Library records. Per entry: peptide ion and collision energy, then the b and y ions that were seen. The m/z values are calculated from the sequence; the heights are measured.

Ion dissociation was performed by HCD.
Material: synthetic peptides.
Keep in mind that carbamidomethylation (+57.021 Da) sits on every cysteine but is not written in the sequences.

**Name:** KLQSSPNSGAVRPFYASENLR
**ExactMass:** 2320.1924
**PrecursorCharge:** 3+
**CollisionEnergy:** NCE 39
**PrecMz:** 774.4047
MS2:
"175.119","0.71" (y1)
"242.186","0.17" (b2)
"288.203","0.12" (y2)
"370.245","0.10" (b3)
"402.246","0.34" (y3)
"457.277","0.03" (b4)
"531.289","0.07" (y4)
"544.309","0.05" (b5)
"548.775","0.03" (y9^2)
"618.321","0.19" (y5)
"626.825","0.07" (y10^2)
"676.359","0.05" (y11^2)
"689.358","0.17" (y6)
"711.878","0.05" (y12^2)
"740.389","0.14" (y13^2)
"783.905","0.17" (y14^2)
"840.926","0.10" (y15^2)
"852.421","0.12" (y7)
"889.453","0.95" (y16^2)
"932.969","0.40" (y17^2)
"960.484","0.02" (b18^2)
"976.485","0.86" (y18^2)
"999.489","0.07" (y8)
"1017.506","0.03" (b19^2)
"1040.514","0.69" (y19^2)
"1069.564","0.02" (b11)
"1096.542","1.00" (y9)
"1097.056","0.43" (y20^2)
//

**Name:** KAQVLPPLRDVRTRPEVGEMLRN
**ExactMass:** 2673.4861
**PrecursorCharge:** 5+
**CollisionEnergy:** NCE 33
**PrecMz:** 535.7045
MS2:
"133.061","0.04" (y1)
"200.139","0.03" (b2)
"427.266","0.02" (b4)
"519.616","1.00" (y13^3)
"522.761","0.06" (y9^2)
"533.286","0.03" (y4)
"540.350","0.02" (b5)
"559.838","0.25" (b10^2)
"712.388","0.04" (y18^3)
"783.106","0.01" (y20^3)
//

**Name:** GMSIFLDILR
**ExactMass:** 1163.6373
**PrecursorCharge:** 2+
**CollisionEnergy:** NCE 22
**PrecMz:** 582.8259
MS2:
"175.119","0.09" (y1)
"189.069","0.13" (b2)
"276.101","0.17" (b3)
"288.203","0.04" (y2)
"388.737","0.07" (y6^2)
"389.185","0.08" (b4)
"401.287","0.04" (y3)
"445.279","0.06" (y7^2)
"488.795","0.07" (y8^2)
"516.314","0.19" (y4)
"536.254","0.04" (b5)
"629.398","0.29" (y5)
"649.338","0.03" (b6)
"776.466","1.00" (y6)
"889.551","0.20" (y7)
"976.583","0.26" (y8)
"990.533","0.02" (b9)
//

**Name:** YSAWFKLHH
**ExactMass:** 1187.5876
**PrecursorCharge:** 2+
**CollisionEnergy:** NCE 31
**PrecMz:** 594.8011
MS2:
"156.077","1.00" (y1)
"251.103","0.17" (b2)
"293.136","0.17" (y2)
"322.140","0.06" (b3)
"341.195","0.03" (y5^2)
"406.220","0.12" (y3)
"434.235","0.18" (y6^2)
"469.753","0.31" (y7^2)
"508.219","0.06" (b4)
"513.269","0.32" (y8^2)
"534.315","0.19" (y4)
"655.287","0.03" (b5)
"681.383","0.44" (y5)
"867.462","0.24" (y6)
"896.466","0.09" (b7)
"938.500","0.19" (y7)
"1025.532","0.09" (y8)
"1033.525","0.17" (b8)
//